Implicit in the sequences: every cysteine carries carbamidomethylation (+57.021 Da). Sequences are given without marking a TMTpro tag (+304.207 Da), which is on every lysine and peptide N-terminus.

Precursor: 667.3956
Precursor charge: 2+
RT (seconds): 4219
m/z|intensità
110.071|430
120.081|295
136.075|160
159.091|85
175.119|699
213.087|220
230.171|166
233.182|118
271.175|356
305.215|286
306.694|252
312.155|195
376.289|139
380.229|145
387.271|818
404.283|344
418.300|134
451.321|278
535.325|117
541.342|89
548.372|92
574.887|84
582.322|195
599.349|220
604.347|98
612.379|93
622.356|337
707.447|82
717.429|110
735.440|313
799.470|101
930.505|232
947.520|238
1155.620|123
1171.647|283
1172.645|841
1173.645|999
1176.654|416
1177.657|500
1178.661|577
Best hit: VMSIPDVIR
Est. probability: 0.99
Runners-up: n/a
Share of listed intensity explained: 43% | Bond coverage: 6 of 8 | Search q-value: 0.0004
Peak assignments: 175.12 [y1], 271.18 [y2-17], 305.22 [cleaved tag], 312.16 [int PDV], 376.29 [a1], 387.27 [y3], 404.28 [b1], 535.33 [b2], 582.32 [y5-17], 599.35 [y5], 604.35 [b3-18], 622.36 [b3], 707.45 [a4], 717.43 [b4-18], 735.44 [b4], 799.47 [y7], 930.51 [y8], 947.52 [b6]

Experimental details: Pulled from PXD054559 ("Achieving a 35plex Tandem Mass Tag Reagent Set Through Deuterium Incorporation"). organism=Homo sapiens. Sample conditions: material: cells. Peptides were generated by digestion with trypsin. Note that fragmentation was by HCD.